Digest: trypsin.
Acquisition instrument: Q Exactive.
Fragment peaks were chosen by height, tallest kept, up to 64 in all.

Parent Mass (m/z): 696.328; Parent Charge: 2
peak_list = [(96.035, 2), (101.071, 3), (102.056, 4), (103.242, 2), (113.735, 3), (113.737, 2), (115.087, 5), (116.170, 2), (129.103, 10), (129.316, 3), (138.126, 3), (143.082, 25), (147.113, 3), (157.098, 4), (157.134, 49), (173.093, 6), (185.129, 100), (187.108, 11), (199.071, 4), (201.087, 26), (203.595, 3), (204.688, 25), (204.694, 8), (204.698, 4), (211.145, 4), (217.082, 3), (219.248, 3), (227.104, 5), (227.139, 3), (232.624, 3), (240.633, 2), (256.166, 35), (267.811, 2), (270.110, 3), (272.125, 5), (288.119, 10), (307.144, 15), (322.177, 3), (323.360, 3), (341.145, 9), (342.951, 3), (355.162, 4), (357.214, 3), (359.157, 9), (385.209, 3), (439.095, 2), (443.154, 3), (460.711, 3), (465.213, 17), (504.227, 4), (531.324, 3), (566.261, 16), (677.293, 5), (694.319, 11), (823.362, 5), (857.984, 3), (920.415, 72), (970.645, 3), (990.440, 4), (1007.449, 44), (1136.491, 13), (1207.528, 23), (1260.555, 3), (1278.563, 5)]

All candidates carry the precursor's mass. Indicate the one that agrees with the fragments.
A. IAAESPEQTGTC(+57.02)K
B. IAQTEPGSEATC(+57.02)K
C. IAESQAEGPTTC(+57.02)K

Candidate A.

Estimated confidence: 0.99
Labelled peaks: b2 (185.13); y8 (920.42); a2 (157.13); y9 (1007.45); b3 (256.17); AE internal (201.09); AA internal (143.08); y11 (1207.53); y4 (465.21); y5 (566.26); y2 (307.14); y10 (1136.49); y6 (694.32); y1-18 (129.10); AES internal (288.12); EQT internal (359.16); EQT-18 internal (341.15); AE-28 internal (173.09); y12 (1278.56); AAE internal (272.13); y7 (823.36); AA-28 internal (115.09); PE internal (227.10); y6-17 (677.29); PEQ internal (355.16); ES-18 internal (199.07); immonium E (102.06); y9^2 (504.23); y12-18 (1260.56); y1 (147.11); y8^2 (460.71); b4 (385.21); ES internal (217.08); AES-18 internal (270.11); immonium Q (101.07); a4 (357.21)